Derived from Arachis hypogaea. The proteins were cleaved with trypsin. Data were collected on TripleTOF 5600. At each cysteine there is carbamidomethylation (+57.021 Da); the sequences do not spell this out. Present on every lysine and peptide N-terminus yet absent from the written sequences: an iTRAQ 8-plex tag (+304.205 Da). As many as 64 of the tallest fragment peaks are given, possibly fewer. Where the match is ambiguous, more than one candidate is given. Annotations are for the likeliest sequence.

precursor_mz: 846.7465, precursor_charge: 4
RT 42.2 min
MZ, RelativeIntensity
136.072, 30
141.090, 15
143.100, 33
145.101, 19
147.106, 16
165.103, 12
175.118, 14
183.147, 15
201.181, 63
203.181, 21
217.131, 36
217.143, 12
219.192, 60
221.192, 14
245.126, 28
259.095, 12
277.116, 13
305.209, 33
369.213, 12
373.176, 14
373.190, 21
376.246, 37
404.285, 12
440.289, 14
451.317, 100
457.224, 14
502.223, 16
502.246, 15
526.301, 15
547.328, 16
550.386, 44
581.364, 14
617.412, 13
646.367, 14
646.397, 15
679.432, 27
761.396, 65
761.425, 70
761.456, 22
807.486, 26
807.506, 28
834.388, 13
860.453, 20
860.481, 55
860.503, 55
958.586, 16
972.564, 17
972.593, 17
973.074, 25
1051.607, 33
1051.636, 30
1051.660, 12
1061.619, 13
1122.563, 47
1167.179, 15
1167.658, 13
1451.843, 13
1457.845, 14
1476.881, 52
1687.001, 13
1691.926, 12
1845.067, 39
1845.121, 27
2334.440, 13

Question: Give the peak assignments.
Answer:
- 451.32: y1 +K
- 550.39: y2 +V
- 679.43: y3 +E
- 807.49: y4 +Q
- 1051.61: y6 +PF
- 526.30: y6 2+
- 376.25: b1 +A
- 761.40: b6
- 860.48: b7 +V
- 1476.88: b10 +PSK
- 1687.00: b12 +PL
- 1845.07: b14 +TG
- 972.56: b15 2+ +V
- 1167.18: b18 2+ +IFE
- 761.43: y10-H2O 2+
- 369.21: int. PLTG
- 581.36: int. PLTGVI
- 973.07: b15 2+ iso1

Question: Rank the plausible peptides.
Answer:
* AGGGVDVPSKPLTGVIFEPFQEVK (near certain)

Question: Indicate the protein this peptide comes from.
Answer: Ferritin (Ahy_A02g006583, A0A445EA24), residues 47 to 70; the same sequence is also encoded elsewhere (other genes: 1).

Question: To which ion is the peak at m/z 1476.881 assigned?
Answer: m/z: 1476.881 | Ion: b10 | Description: the first 10 residues (AGGGVDVPSK), charge 1+

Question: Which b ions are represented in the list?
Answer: b1, b6, b7, b10, b12, b14, b15 and b18.